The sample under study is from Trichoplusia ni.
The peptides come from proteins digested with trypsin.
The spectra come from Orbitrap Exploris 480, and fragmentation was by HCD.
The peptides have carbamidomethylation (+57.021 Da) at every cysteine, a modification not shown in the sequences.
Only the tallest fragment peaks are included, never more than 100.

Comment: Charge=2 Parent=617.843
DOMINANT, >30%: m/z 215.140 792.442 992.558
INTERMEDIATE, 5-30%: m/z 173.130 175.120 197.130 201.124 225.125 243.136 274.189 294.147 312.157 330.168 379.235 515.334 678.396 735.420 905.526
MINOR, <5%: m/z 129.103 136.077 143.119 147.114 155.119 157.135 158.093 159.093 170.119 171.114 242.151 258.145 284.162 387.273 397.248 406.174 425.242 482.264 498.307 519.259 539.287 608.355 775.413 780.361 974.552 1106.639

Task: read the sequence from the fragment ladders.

The precursor has m/z 617.843 and charge 2+, which gives a neutral mass of 1233.671 Da.

y ions: C-terminus first, starting mass water plus a proton (19.018):
y1 175.120: +156.102 = R
y2 274.189: +99.069 = V
y3 387.273: +113.084 = L/I
y4 515.334: +128.061 = Q
y5 678.396: +163.062 = Y
y6 735.420: +57.024 = G
y7 792.442: +57.022 = G
y8 905.526: +113.084 = L/I
y9 992.558: +87.032 = S
The whole peptide (MH+) lies 242.12 above the last y ion, matching a gap, perhaps E + L/I, or K + N, or N + Q

b series from the N-terminal end, starting value H+ (1.007):
b2 243.136: +242.129 = a gap, perhaps E + L/I, or K + N
b3 330.168: +87.032 = S

The steps fix [gap 242.129]SLGGYQLVR, where a mass stands for residues that they leave open. Mass does not tell L from I, so L stands for either.

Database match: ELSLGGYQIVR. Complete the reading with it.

EL accounts for the 242.129 gap (calc. 242.127).
Its calculated mass is 1233.672 Da, and the precursor gives 1233.671.

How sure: 0.99
Peak identities: 175.120 is y1 | 274.189 is y2 | 387.273 is y3 | 515.334 is y4 | 678.396 is y5 | 735.420 is y6 | 792.442 is y7 | 905.526 is y8 | 992.558 is y9 | 243.136 is b2 | 330.168 is b3 | 158.093 is y1-NH3 | 498.307 is y4-NH3 | 775.413 is y7-NH3 | 974.552 is y9-H2O | 225.125 is b2-H2O | 312.157 is b3-H2O | 425.242 is b4-H2O | 482.264 is b5-H2O | 539.287 is b6-H2O | 215.140 is a2 | 143.119 is LG-CO internal | 171.114 is LG internal | 173.130 is LS-CO internal | 201.124 is LS internal | 242.151 is QI internal | 258.145 is SLG internal | 406.174 is GGYQ internal | 136.077 is Imm-Y